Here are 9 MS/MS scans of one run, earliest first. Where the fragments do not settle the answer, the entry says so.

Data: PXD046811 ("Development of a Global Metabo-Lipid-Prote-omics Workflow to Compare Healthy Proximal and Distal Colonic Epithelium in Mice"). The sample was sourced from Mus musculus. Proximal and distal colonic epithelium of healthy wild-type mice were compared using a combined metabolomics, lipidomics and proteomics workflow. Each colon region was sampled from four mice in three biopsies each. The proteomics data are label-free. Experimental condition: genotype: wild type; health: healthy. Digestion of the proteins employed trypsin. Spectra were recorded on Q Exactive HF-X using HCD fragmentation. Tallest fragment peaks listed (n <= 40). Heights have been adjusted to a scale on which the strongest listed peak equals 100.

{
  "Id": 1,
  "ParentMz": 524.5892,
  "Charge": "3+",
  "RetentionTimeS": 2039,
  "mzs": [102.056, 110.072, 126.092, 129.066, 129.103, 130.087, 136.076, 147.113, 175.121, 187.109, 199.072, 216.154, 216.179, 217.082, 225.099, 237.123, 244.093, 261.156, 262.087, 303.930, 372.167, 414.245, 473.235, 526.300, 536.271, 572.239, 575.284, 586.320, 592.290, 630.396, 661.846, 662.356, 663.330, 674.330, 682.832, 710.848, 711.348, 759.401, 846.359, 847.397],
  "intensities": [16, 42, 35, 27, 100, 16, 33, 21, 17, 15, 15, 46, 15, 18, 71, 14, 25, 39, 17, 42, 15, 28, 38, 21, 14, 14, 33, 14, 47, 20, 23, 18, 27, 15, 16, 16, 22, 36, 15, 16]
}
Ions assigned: 102.056: E immonium | 110.072: H immonium | 129.103: y1-H2O | 130.087: y1-NH3 | 147.113: y1 | 225.099: b2 | 237.123: y4(2+) | 261.156: y2 | 372.167: b3 | 473.235: y4 | 536.271: y10(2+) | 586.320: y5 | 592.290: y11-NH3(2+) | 674.330: y12(2+)
What it could be:
* SHFEANN[Deamidated]GKLPDNK [more likely than not, 80%]
* SHFEAN[Deamidated]NGKLPDNK [less likely, 15%]
Localization is not certain.
Neutral mass: 1570.746 Da

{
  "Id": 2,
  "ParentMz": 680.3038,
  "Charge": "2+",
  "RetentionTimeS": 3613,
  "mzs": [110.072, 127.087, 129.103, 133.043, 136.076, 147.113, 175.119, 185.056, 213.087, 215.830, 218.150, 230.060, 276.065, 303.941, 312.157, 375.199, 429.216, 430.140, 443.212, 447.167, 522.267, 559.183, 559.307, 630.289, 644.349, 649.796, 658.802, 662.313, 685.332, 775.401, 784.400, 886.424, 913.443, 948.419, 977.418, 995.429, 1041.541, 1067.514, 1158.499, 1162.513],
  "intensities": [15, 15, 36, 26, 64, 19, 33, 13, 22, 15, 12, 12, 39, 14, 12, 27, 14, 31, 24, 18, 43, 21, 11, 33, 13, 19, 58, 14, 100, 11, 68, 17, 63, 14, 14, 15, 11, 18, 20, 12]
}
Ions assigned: 133.043: a1 | 136.076: Y immonium | 175.119: y1 | 276.065: b2 | 375.199: y3 | 430.140: b3-NH3 | 447.167: b3 | 522.267: y4 | 559.183: b4-NH3 | 685.332: y5 | 784.400: y6 | 913.443: y7 | 1067.514: y8-NH3
What it could be:
* C[Carbamidomethyl]DK[Carbamyl]EVYFAER [highly likely, 85%]
* [Carbamyl]-C[Carbamidomethyl]DKEVYFAER [less likely, 5%]
Localization is not certain.
Formula: C58H86N16O20S; Precursor mass error: +0.4 ppm; Neutral mass: 1358.593 Da; Residues the ladder does not order: C1-D2, A8-E9

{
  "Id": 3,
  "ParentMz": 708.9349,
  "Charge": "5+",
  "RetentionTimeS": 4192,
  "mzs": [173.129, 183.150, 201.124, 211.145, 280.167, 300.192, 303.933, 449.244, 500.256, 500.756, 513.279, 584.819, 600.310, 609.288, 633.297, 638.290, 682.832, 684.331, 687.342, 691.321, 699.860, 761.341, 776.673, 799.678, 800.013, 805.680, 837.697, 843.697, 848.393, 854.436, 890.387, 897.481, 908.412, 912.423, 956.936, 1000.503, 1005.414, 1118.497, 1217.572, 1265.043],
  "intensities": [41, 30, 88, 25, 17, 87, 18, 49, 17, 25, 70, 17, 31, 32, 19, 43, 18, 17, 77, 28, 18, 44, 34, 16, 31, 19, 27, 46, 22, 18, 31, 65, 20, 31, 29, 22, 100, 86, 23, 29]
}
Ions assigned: 449.244: y9(2+) | 513.279: y5 | 600.310: y6 | 687.342: y7 | 776.673: b19(3+) | 805.680: b20(3+) | 843.697: b21(3+) | 897.481: y9 | 1265.043: b21(2+)
What it could be:
* SSLHFPRDEPYNHNPEYEDSNLPLSSPSPGR via the M+2 peak [about even, 55%]
* none of these [about even, 45%]
Neutral mass: 3539.638 Da (M+2 peak)

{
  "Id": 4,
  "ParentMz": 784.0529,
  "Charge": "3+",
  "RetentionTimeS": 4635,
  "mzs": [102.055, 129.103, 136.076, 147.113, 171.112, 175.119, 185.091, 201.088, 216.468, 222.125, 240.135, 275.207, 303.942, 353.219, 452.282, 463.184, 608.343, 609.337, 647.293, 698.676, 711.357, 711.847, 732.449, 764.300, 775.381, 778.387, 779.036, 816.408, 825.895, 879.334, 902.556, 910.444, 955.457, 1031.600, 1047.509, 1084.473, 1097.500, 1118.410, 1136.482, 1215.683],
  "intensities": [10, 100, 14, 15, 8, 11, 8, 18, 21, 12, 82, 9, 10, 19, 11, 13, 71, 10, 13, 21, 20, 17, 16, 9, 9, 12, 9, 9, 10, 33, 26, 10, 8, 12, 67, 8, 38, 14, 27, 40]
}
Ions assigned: 102.055: E immonium | 129.103: y1-H2O | 147.113: y1 | 201.088: b2 | 711.357: y12(2+) | 816.408: y14-H2O(2+) | 910.444: y16(2+)
What it could be:
* AEEAEGILDPQDSEKLSFNEK via the M+1 peak [about even, 50%]
* TDLEIQYETLSEEM[Oxidation]TYLKK [less likely, 15%]
* AEEAEGILDPQDSEKLSFN[Deamidated]EK [less likely, 5%]
* none of these [less likely, 30%]
Neutral mass: 2349.137 Da (M+1 peak)

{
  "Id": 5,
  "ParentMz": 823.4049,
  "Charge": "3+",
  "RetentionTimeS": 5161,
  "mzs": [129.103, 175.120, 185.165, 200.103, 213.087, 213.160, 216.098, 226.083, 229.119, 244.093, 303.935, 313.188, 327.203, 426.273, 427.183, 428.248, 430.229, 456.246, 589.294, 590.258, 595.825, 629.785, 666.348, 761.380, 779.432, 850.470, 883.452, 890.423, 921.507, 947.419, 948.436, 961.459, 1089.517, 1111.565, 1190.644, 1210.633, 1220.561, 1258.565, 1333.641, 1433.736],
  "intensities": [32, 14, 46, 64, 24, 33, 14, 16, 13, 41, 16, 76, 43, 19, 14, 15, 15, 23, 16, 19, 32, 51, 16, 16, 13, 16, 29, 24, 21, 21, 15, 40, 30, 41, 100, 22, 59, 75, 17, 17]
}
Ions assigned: 129.103: y1-H2O | 427.183: internal PDVD | 428.248: b4 | 430.229: y4 | 590.258: y5 | 629.785: y11(2+) | 761.380: y21(3+) | 883.452: b9 | 947.419: y8 | 1111.565: b11 | 1210.633: b12 | 1258.565: y11
What it could be:
* GELKGPSVDVEVPDVDLEC[Carbamidomethyl]PDAK [highly likely, 90%]
Formula: C105H170N26O40S; Precursor mass error: +5.7 ppm; Neutral mass: 2467.193 Da; Residues the ladder does not order: G1-E2, L3-K4, G5-D9, V10-E11, P13-V15, D16-E18, P20-K23

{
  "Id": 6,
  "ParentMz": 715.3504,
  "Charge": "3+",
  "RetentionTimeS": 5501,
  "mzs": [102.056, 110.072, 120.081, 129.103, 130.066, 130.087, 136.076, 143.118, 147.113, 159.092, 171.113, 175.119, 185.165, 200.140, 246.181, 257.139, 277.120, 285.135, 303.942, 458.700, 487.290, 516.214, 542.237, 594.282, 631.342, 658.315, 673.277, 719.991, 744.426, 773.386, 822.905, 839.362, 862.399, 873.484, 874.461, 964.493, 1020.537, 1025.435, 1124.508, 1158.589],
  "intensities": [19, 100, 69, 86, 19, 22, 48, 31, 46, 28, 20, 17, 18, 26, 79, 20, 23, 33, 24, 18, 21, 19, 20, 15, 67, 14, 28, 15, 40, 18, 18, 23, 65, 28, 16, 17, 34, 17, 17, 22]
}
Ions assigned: 102.056: E immonium | 110.072: H immonium | 120.081: F immonium | 129.103: y1-H2O | 130.087: y1-NH3 | 143.118: internal IG-CO | 147.113: y1 | 159.092: W immonium | 171.113: internal IG | 200.140: y2-H2O | 277.120: internal FE | 487.290: y5 | 631.342: y7 | 744.426: y8 | 839.362: b9 | 873.484: y9 | 1020.537: y10 | 1025.435: b10 | 1124.508: b11
What it could be:
* SSN[Deamidated]AGHQGVWVFEIGSPATAK [more likely than not, 65%]
* SSNAGHQ[Deamidated]GVWVFEIGSPATAK [less likely, 15%]
* none of these [less likely, 20%]
Localization is not certain.
Neutral mass: 2143.029 Da

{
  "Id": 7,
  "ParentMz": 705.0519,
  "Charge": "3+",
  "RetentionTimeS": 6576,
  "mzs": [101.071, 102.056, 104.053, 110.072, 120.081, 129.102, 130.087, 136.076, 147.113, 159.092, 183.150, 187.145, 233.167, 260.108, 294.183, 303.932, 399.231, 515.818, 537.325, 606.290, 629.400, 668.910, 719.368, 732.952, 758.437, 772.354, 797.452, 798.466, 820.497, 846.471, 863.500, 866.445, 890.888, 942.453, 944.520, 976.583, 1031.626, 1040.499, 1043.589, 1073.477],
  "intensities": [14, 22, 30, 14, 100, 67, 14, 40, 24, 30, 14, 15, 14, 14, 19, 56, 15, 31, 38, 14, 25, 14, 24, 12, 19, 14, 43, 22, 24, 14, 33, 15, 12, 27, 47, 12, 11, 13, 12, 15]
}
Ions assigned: 101.071: Q immonium | 120.081: F immonium | 129.102: y1-H2O | 130.087: y1-NH3 | 147.113: y1 | 294.183: y2 | 537.325: y9(2+) | 606.290: b5 | 719.368: b6 | 846.471: y7-NH3 | 863.500: y7 | 866.445: b7 | 976.583: y8 | 1040.499: b9
What it could be:
* SKDFQLFSSPLGK[Carbamyl]DLLFK [about even, 40%]
* none of these [about even, 60%]
Neutral mass: 2112.134 Da

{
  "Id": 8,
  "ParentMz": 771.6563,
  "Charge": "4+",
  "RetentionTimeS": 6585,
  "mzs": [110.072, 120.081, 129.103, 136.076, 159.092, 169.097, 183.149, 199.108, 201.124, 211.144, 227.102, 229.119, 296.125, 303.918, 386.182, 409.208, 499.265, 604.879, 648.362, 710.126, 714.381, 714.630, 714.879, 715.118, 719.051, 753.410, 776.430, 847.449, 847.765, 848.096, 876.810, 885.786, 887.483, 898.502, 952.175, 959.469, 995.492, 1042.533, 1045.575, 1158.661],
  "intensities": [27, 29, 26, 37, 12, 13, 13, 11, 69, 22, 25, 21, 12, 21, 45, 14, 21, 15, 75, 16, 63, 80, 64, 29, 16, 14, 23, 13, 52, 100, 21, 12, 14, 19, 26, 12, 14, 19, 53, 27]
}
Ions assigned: 110.072: H immonium | 201.124: a2 | 229.119: b2 | 648.362: y11-NH3(2+) | 714.630: y24(4+) | 714.879: y24(4+) M+1 | 887.483: y7 | 1042.533: b18(2+)
What it could be:
* DLPETLDELHLDHN[Deamidated]KIQAIELEDLLR [less likely, 20%]
* DLPETLDELHLDHNKIQAIELEDLLR via the M+1 peak [less likely, 15%]
* none of these [more likely than not, 65%]
Neutral mass: 3082.596 Da

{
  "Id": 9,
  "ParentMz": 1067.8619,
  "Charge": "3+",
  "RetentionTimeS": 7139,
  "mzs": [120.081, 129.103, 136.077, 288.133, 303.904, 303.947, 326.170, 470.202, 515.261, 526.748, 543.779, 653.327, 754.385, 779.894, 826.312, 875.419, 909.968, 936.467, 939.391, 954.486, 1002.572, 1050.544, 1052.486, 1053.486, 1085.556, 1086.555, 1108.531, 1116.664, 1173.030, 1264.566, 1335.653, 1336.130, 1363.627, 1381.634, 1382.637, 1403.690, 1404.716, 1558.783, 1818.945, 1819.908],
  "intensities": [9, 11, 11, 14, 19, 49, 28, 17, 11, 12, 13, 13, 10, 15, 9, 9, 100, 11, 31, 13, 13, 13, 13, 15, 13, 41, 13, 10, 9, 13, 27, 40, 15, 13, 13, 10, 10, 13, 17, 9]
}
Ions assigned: 136.077: Y immonium | 470.202: b8(2+) | 526.748: b9(2+) | 826.312: b7 | 909.968: y16(2+) | 939.391: b8 | 1052.486: b9 | 1053.486: b9 M+1 | 1264.566: b11-H2O | 1363.627: b12-H2O | 1381.634: b12 | 1382.637: b12 M+1 | 1818.945: y16
What it could be:
* HLDC[Carbamidomethyl]DANLLETVPPDVGSMESLELLYLR via the M+2 peak [about even, 60%]
* none of these [about even, 40%]
Neutral mass: 3200.564 Da (M+2 peak)